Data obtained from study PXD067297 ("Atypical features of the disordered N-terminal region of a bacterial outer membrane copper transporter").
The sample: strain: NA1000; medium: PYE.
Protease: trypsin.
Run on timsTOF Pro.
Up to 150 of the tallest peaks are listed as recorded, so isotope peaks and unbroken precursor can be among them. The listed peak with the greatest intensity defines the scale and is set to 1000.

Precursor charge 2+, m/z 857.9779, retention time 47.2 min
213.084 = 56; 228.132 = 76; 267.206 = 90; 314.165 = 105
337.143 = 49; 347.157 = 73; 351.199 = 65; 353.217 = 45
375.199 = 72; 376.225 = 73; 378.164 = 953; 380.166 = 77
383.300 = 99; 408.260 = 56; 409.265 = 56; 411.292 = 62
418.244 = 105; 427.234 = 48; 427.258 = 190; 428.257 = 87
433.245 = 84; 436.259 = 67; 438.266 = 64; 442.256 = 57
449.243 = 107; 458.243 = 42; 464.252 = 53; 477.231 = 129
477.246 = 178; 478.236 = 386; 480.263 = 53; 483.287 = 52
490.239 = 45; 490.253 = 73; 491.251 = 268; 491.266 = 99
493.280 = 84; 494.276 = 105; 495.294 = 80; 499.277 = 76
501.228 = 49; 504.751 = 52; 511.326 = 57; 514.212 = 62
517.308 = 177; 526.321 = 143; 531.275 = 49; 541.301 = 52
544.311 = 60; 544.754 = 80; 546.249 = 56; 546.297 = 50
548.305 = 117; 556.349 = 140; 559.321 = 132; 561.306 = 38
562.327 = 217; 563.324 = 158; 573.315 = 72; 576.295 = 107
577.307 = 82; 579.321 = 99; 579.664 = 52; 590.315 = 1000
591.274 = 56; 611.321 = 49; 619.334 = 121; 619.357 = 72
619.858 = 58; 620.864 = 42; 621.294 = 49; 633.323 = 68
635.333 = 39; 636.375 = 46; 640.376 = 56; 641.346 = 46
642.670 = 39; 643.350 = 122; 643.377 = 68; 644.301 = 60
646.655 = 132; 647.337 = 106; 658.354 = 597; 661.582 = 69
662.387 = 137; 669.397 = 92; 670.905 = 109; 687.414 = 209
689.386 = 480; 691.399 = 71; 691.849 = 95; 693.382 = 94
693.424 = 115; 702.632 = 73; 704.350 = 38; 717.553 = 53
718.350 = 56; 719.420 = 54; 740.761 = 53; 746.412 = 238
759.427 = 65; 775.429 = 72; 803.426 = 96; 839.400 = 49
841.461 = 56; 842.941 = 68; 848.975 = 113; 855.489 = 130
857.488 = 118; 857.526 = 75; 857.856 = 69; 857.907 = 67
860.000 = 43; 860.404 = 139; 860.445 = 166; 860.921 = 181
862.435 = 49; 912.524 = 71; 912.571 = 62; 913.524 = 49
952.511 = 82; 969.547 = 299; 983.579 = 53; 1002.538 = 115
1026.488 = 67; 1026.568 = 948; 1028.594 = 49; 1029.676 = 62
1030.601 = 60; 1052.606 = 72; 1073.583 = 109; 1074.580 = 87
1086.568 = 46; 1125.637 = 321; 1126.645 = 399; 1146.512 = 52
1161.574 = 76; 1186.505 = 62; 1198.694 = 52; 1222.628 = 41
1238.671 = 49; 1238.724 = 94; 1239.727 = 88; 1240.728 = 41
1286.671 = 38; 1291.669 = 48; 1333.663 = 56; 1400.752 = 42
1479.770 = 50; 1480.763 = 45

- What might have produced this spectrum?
  YDVVIVGGGPAGLSAAIR [99%]

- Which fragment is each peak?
  378.164: b3; 411.292: int VVIV; 477.231: b4; 517.308: y5; 590.315: b5; 669.397: y15^2; 687.414: y7; 689.386: b6; 746.412: b7; 775.429: a8; 803.426: b8; 848.975: precursor-18^2; 860.445: b9; 912.524: y10; 913.524: y10 iso1; 952.511: y11-17; 969.547: y11; 1026.568: y12; 1125.637: y13; 1126.645: y13 iso1; 1238.724: y14; 1239.727: y14 iso1; 1240.728: y14 iso2

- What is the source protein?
  Electron transfer flavoprotein-ubiquinone oxidoreductase (fzeA, A0A0H3C7Z9), residues 12 to 29.